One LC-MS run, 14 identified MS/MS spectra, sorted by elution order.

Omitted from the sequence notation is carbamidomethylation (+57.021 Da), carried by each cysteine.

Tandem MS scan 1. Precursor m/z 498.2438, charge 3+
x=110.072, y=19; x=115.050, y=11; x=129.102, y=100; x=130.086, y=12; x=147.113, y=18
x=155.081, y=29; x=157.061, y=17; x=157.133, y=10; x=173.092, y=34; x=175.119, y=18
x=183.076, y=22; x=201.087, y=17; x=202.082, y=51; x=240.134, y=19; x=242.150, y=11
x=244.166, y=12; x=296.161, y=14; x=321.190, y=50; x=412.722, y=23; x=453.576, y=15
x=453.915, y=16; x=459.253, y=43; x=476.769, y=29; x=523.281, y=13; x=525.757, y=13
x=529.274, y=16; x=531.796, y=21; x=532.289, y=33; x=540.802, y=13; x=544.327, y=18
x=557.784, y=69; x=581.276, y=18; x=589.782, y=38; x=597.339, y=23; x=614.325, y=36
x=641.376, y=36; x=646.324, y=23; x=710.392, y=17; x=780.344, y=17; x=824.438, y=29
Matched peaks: y1 175.119, y9^2+ 589.782, y10^2+ 646.324, b2 202.082, y9-CH4SO^2+ 557.784, y9-NH3^2+ 581.276, y10-CH4SO^2+ 614.325
Top candidate: SNLGKEEEM(+15.99)QRR
Est. probability: 90%
Could also be: none found
Theoretical neutral mass: 1491.7100 Da
Share of listed intensity explained: 25%
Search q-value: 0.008
Protein's organism: Mytilus edulis
Observed mass: 1491.710 Da

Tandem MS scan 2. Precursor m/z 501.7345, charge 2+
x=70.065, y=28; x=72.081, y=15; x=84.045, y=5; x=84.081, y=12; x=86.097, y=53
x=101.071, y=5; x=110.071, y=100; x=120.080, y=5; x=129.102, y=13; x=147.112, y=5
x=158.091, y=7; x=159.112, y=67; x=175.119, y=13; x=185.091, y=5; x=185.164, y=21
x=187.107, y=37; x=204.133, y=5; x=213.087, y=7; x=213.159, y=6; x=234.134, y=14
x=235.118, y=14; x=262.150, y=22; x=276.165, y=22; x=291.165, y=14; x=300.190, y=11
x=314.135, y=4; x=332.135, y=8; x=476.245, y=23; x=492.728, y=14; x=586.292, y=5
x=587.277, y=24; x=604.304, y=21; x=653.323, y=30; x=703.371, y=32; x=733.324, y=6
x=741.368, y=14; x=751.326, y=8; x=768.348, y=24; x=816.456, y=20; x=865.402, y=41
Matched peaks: y1 175.119, y2 276.165, y5 653.323, y6 768.348, y7 865.402, b2 235.118, y1-NH3 158.091, y6-NH3 751.326, b3-H2O 332.135, precursor-H2O^2+ 492.728, int. PD-CO 185.091, int. PD 213.087, int. PDT 314.135, imm. P 70.065, imm. E-H2O 84.045, imm. H 110.071, imm. F 120.080
Top candidate: HPDTFETR
Est. probability: 99%
Could also be: none found
Theoretical neutral mass: 1001.4567 Da
Share of listed intensity explained: 43%
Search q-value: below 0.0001
Protein's organism: Mytilus edulis
Observed mass: 1001.454 Da

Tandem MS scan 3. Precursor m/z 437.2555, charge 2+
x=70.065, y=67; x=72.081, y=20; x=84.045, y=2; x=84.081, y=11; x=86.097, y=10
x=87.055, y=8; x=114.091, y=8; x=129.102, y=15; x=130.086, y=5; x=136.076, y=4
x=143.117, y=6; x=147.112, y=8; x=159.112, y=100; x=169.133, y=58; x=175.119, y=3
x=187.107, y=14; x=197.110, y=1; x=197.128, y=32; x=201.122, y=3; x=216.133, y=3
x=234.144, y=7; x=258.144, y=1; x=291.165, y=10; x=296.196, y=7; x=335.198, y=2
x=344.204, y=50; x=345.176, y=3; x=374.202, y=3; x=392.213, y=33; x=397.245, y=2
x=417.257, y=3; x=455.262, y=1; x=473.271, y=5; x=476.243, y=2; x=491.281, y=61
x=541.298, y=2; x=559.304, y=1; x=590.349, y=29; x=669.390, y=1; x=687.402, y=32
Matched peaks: y1 147.112, y2 234.144, y3 291.165, y4 392.213, y5 491.281, y6 590.349, y7 687.402, y7^2+ 344.204, b2 187.107, y1-H2O 129.102, y1-NH3 130.086, y2-H2O 216.133, y4-H2O 374.202, y5-H2O 473.271, y7-H2O 669.390, y7-H2O^2+ 335.198, a2 159.112, int. VP-CO 169.133, int. VP 197.128, int. VT 201.122, int. VTG 258.144, int. VPV 296.196, int. VTGS 345.176, int. PVVT 397.245, int. PVVTGS 541.298, imm. P 70.065, imm. V 72.081, imm. K-NH3 84.081
Top candidate: SVPVVTGSK
Est. probability: 99%
Could also be: none found
Theoretical neutral mass: 872.4967 Da
Share of listed intensity explained: 92%
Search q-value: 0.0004
Protein's organism: Mytilus edulis
Observed mass: 872.496 Da

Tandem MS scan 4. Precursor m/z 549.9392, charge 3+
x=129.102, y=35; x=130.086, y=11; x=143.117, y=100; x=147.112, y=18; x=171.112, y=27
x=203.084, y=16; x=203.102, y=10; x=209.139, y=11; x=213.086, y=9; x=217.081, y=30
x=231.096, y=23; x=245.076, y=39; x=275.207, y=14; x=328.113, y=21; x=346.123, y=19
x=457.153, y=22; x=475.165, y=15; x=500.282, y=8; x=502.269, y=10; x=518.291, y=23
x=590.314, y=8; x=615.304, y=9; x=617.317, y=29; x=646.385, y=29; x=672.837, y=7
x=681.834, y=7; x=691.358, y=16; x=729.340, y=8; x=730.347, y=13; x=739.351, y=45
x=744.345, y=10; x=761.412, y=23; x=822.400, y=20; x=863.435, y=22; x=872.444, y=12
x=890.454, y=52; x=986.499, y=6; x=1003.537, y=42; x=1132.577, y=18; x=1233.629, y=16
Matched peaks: y1 147.112, y2 275.207, y5 518.291, y6 646.385, y7 761.412, y8 890.454, y9 1003.537, y9^2+ 502.269, y10 1132.577, y11 1233.629, y11^2+ 617.317, y12^2+ 681.834, y13^2+ 739.351, b2 171.112, y1-H2O 129.102, y1-NH3 130.086, y5-H2O 500.282, y8-H2O 872.444, y12-H2O^2+ 672.837, y13-H2O^2+ 730.347, a2 143.117, int. ET-CO 203.102, int. ET-H2O 213.086, int. DE-CO 217.081, int. ET 231.096, int. DE 245.076, int. DET-H2O 328.113, int. DET 346.123, int. DETE 475.165
Top candidate: AVDETEIEDKGGEKK
Est. probability: 99%
Could also be: none found
Theoretical neutral mass: 1646.7999 Da
Share of listed intensity explained: 82%
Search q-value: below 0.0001
Protein's organism: Mytilus edulis
Observed mass: 1646.796 Da

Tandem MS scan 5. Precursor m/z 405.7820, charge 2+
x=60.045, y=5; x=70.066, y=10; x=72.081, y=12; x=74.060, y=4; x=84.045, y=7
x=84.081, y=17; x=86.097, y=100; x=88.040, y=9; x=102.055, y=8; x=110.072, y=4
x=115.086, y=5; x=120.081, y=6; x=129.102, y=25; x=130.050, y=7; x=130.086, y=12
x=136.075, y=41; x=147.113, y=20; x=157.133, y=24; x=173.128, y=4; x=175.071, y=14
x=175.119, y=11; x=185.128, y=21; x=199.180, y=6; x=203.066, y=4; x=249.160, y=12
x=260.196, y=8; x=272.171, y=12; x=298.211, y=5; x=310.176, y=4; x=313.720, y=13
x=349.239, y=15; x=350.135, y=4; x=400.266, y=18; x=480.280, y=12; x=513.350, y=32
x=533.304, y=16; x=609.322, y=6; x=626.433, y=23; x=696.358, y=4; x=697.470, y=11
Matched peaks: y1 175.119, y2 272.171, y3 400.266, y4 513.350, y5 626.433, y5^2+ 313.720, y6 697.470, y6^2+ 349.239, b2 185.128, b3 298.211, a2 157.133, imm. P 70.066, imm. K-NH3 84.081, imm. L/I 86.097
Top candidate: LALLKPR
Est. probability: 99%
Could also be: none found
Theoretical neutral mass: 809.5487 Da
Share of listed intensity explained: 54%
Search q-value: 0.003
Protein's organism: Mytilus edulis
Observed mass: 809.549 Da

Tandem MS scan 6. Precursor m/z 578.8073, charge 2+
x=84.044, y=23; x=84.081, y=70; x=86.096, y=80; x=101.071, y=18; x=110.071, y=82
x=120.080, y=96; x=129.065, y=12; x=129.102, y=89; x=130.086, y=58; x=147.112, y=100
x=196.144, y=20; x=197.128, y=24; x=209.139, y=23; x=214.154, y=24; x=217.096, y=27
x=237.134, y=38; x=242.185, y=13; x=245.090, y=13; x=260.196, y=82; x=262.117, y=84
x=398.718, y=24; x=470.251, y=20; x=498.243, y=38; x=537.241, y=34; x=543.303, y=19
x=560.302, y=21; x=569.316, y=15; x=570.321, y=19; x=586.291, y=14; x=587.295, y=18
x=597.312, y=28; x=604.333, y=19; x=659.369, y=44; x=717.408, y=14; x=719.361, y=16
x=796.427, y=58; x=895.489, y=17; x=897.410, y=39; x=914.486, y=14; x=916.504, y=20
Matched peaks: y1 147.112, y2 260.196, y5 560.302, y6 659.369, y7 796.427, y7^2+ 398.718, y8 895.489, b2 262.117, b4 498.243, b5 597.312, b8 897.410, y1-H2O 129.102, y1-NH3 130.086, y2-H2O 242.185, b2-NH3 245.090, a4 470.251, a5 569.316, int. VH-CO 209.139, int. VH 237.134, imm. Q-NH3 84.044, imm. K-NH3 84.081, imm. L/I 86.096, imm. Q 101.071, imm. H 110.071, imm. F 120.080
Top candidate: FNVHVQGDLK
Est. probability: 99%
Could also be: none found
Theoretical neutral mass: 1155.6037 Da
Share of listed intensity explained: 80%
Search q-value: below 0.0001
Protein's organism: Mytilus edulis
Observed mass: 1155.600 Da

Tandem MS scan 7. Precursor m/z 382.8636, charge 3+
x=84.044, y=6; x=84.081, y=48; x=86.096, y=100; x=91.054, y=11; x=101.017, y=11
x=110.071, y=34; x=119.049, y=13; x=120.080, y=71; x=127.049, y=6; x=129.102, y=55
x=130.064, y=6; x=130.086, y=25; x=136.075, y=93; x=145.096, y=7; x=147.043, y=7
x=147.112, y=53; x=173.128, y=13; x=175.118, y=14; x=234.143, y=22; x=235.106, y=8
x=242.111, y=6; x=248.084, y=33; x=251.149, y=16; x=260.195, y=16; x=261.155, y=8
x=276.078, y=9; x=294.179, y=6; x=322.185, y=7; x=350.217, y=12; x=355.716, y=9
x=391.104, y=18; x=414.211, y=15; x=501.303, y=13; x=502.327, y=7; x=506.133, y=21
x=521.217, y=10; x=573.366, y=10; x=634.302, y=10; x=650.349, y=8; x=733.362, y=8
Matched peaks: y1 147.112, y2 234.143, y5 521.217, y6 634.302, y7 733.362, b3 414.211, y1-H2O 129.102, y1-NH3 130.086, int. LH 251.149, int. LHV 350.217, imm. K-NH3 84.081, imm. L/I 86.096, imm. H 110.071, imm. Y 136.075
Top candidate: YLHVLGDDSK
Est. probability: 99%
Could also be: none found
Theoretical neutral mass: 1145.5717 Da
Share of listed intensity explained: 59%
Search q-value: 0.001
Protein's organism: Mytilus edulis
Observed mass: 1145.569 Da

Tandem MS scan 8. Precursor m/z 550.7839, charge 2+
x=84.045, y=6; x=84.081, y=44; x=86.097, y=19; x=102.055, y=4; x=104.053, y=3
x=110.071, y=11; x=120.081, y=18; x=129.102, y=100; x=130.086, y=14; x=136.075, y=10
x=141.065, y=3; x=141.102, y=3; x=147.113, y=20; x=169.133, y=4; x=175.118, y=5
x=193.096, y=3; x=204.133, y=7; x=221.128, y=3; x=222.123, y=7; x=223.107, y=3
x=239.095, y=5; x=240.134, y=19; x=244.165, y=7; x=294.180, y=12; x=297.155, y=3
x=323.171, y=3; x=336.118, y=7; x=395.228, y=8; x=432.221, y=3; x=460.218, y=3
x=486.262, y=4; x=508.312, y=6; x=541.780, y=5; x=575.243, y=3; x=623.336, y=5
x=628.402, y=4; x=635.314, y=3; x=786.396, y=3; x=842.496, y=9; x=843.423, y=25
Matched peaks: y1 147.113, y2 294.180, y3 395.228, y4 508.312, y5 623.336, y6 786.396, y7 843.423, y8^2+ 486.262, y1-H2O 129.102, y1-NH3 130.086, b2-H2O 240.134, b3-H2O 297.155, b4-H2O 460.218, b5-H2O 575.243, a1 102.055, precursor-H2O^2+ 541.780, int. GYD 336.118, imm. E-H2O 84.045, imm. K-NH3 84.081, imm. L/I 86.097, imm. F 120.081, imm. Y 136.075
Top candidate: EKGYDLTFK
Est. probability: 99%
Could also be: none found
Theoretical neutral mass: 1099.5550 Da
Share of listed intensity explained: 80%
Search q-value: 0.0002
Observed mass: 1099.553 Da

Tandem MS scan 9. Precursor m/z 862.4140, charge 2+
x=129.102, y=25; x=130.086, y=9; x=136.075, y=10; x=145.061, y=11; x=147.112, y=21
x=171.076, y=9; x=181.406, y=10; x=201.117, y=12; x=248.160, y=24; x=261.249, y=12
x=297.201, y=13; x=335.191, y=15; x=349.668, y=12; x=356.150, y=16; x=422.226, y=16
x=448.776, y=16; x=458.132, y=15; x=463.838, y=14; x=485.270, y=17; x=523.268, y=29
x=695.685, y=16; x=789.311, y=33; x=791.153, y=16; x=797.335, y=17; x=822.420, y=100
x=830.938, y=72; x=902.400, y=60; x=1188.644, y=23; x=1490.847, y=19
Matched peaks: y1 147.112, y2 248.160, y3 335.191, y4 422.226, y5 523.268, y7 822.420, b2 145.061, b7 789.311, b8 902.400, y1-H2O 129.102, y1-NH3 130.086, b4-H2O 356.150, imm. Y 136.075
Top candidate: GSQTYDHIWITSSTK
Est. probability: 99%
Could also be: none found
Theoretical neutral mass: 1722.8213 Da
Share of listed intensity explained: 56%
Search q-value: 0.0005
Protein's organism: Mytilus edulis
Observed mass: 1722.813 Da

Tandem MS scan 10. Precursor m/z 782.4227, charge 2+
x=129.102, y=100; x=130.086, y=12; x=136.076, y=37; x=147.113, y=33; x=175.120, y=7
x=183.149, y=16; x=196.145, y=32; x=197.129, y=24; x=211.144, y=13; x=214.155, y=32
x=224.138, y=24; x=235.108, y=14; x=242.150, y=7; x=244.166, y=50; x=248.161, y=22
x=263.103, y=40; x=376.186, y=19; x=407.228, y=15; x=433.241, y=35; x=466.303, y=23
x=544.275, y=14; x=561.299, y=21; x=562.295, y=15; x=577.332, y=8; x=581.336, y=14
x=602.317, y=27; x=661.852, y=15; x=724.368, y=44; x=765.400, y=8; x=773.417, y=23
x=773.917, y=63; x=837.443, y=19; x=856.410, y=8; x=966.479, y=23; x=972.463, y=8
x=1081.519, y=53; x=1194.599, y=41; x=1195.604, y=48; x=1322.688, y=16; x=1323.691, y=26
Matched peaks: y1 147.113, y2 248.161, y4 433.241, y5 561.299, y6 724.368, y7 837.443, y9 1081.519, y10 1194.599, y11 1322.688, y11^2+ 661.852, b2 242.150, y1-H2O 129.102, y1-NH3 130.086, y5-NH3 544.275, b2-H2O 224.138, b4-NH3 466.303, a2 214.155, precursor-H2O^2+ 773.417, imm. Y 136.076, y10 iso1 1195.604
Top candidate: QLKLDEIYQGQTK
Est. probability: 99%
Could also be: none found
Theoretical neutral mass: 1562.8304 Da
Share of listed intensity explained: 59%
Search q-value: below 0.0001
Protein's organism: Mytilus edulis
Observed mass: 1562.831 Da

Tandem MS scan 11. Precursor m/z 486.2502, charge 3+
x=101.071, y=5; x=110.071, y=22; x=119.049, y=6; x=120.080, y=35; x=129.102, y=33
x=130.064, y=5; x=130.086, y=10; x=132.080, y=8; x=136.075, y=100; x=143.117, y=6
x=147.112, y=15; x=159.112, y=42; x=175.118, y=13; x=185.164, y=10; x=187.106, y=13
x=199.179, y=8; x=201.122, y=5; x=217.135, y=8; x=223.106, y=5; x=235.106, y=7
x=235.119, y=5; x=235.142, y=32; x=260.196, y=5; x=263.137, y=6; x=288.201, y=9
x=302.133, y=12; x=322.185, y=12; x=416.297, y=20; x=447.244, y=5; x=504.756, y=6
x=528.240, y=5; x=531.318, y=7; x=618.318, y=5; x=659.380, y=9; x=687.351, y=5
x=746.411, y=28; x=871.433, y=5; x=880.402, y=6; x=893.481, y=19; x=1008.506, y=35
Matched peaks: y1 147.112, y3 416.297, y4 531.318, y5 659.380, y6 746.411, y7 893.481, y7^2+ 447.244, y8 1008.506, y8^2+ 504.756, b2 263.137, y1-H2O 129.102, y1-NH3 130.086, a2 235.142, int. SV-CO 159.112, int. SV 187.106, int. FS 235.106, int. SVD 302.133, imm. Q 101.071, imm. F 120.080, imm. Y 136.075
Top candidate: VYSVDFSQDLRK
Est. probability: 99%
Could also be: none found
Theoretical neutral mass: 1455.7358 Da
Share of listed intensity explained: 74%
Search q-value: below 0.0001
Protein's organism: Mytilus edulis
Observed mass: 1455.729 Da

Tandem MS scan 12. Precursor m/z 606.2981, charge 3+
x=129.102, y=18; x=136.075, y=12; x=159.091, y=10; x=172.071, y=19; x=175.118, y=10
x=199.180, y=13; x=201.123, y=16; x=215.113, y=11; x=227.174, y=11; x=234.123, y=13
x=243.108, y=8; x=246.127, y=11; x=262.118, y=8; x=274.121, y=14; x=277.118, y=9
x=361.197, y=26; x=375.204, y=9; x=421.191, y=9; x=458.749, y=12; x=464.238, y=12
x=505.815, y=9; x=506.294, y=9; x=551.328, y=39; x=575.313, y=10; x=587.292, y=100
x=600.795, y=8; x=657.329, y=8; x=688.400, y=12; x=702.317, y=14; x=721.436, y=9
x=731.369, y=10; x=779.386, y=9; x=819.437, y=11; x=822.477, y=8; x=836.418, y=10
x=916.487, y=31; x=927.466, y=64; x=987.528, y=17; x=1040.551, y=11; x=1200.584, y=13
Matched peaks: y1 175.118, y2 361.197, y4 587.292, y5 702.317, y7 927.466, y7^2+ 464.238, y8 1040.551, y9 1200.584, y9^2+ 600.795, y10^2+ 657.329, b3 172.071, b4 243.108, a4 215.113, int. NF-CO 234.123, int. LC-CO 246.127, int. NF 262.118, int. LC 274.121, int. NFL 375.204, int. FLC 421.191, imm. W 159.091
Top candidate: GGGANFLCLPKDPEWR
Est. probability: 99%
Could also be: none found
Theoretical neutral mass: 1815.8726 Da
Share of listed intensity explained: 58%
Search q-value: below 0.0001
Observed mass: 1815.872 Da

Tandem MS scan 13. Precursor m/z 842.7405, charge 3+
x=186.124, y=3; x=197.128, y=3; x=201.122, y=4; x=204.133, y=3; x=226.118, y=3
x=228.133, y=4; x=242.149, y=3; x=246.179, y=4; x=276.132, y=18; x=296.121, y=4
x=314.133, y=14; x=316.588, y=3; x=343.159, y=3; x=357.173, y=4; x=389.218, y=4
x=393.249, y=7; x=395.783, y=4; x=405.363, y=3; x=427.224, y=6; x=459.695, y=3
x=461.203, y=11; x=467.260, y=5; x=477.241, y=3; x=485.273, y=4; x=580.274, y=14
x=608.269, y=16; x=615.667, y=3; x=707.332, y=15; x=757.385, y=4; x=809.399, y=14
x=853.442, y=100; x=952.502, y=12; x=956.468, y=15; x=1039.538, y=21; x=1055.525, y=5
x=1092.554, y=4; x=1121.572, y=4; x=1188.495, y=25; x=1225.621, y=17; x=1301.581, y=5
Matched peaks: y2 246.179, y3 393.249, y3^2+ 197.128, y7 853.442, y7^2+ 427.224, y8 952.502, y9 1039.538, y10 1225.621, b4 485.273, b10 1188.495, b11 1301.581, b4-H2O 467.260, int. LN 228.133, int. PSE-H2O 296.121, int. PSE 314.133, int. LNE 357.173, int. PSEF 461.203, int. PSEFF 608.269
Top candidate: ENKLNEEESDIWSVPSEFFVK
Est. probability: 90%
Could also be: none found
Theoretical neutral mass: 2525.1962 Da
Share of listed intensity explained: 66%
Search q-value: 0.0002
Protein's organism: Mytilus edulis
Observed mass: 2525.200 Da

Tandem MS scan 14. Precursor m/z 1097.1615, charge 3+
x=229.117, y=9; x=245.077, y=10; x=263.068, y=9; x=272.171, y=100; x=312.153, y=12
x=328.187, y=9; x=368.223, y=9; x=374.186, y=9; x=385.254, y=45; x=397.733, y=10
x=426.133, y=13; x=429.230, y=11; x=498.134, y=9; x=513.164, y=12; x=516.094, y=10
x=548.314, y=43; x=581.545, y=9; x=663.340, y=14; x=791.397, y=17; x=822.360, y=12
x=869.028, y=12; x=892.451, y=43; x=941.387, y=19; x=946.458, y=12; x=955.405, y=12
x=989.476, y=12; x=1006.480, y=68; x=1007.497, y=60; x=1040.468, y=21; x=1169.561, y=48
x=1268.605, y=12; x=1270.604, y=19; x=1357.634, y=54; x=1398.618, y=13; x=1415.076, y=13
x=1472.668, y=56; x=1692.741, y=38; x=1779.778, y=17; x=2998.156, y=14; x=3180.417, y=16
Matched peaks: y2 272.171, y3 385.254, y4 548.314, y5 663.340, y6 791.397, y7 892.451, y8 1006.480, y9 1169.561, y10 1270.604, y11 1357.634, y12 1472.668, y14 1692.741, y15 1779.778, b4 429.230, b8 941.387, b9 1040.468, y3-NH3 368.223, y8-NH3 989.476, int. ID 229.117, int. DE 245.077, int. DM(+15.99) 263.068, int. DVL 328.187, int. DM(+15.99)Y 426.133, int. DM(+15.99)YS 513.164
Top candidate: SLIDM(+15.99)YSDVLDELSGYDSTYNTQDYLPR
Est. probability: 99%
Could also be: none found
Theoretical neutral mass: 3288.4656 Da
Share of listed intensity explained: 75%
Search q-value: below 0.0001
Protein's organism: Mytilus edulis
Observed mass: 3288.463 Da

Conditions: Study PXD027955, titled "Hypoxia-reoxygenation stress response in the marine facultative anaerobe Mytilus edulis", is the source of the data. The sample was sourced from Mytilus edulis. Recorded for this sample: material: digestive gland mitochondria; extract: phosphoprotein enrichment; treatment: normoxic control. Protein digestion was performed with trypsin. Analysis was carried out on Q Exactive.